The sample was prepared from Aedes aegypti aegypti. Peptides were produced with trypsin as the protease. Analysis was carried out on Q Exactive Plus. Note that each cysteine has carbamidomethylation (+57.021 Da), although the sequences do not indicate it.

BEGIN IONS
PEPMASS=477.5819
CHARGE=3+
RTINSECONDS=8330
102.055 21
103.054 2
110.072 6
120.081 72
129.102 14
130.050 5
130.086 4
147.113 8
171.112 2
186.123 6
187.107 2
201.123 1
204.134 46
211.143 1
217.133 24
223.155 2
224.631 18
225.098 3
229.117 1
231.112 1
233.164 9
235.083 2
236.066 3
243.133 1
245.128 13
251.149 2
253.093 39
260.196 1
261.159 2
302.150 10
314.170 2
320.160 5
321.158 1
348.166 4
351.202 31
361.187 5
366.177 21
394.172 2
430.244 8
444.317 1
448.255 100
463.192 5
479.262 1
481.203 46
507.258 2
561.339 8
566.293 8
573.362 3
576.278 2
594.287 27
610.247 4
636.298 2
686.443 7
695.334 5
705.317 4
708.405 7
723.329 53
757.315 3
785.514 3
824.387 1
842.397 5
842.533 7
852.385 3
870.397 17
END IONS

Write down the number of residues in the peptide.
12 residues long.

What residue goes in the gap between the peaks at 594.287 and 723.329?
Difference 129.042, in line with glutamate (E) (residue mass 129.043).

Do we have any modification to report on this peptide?
Modifications to report: none.

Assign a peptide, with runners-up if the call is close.
DHIDLEFIPFGK
Match confidence: confident, 99%
Other candidates: none in contention

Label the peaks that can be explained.
immonium E 102.06
immonium H 110.07
immonium F 120.08
y1-18 129.10
y1-17 130.09
y1 147.11
y2-18 186.12
y2-17 187.11
internal ID-28 201.12
y2 204.13
internal IP 211.14
internal PF-28 217.13
internal HI-28 223.16
y4^2 224.63
a2 225.10
internal ID 229.12
internal FI-28 233.16
b2-18 235.08
internal LE 243.13
internal PF 245.13
internal HI 251.15
b2 253.09
internal FI 261.16
internal PFG 302.15
b3-18 348.17
y3 351.20
b3 366.18
y4-18 430.24
y4 448.26
b4-18 463.19
internal HIDL 479.26
b4 481.20
y5 561.34
a5 566.29
b5-18 576.28
b5 594.29
a6 695.33
b6-18 705.32
y6 708.41
b6 723.33
b7-18 852.39
b7 870.40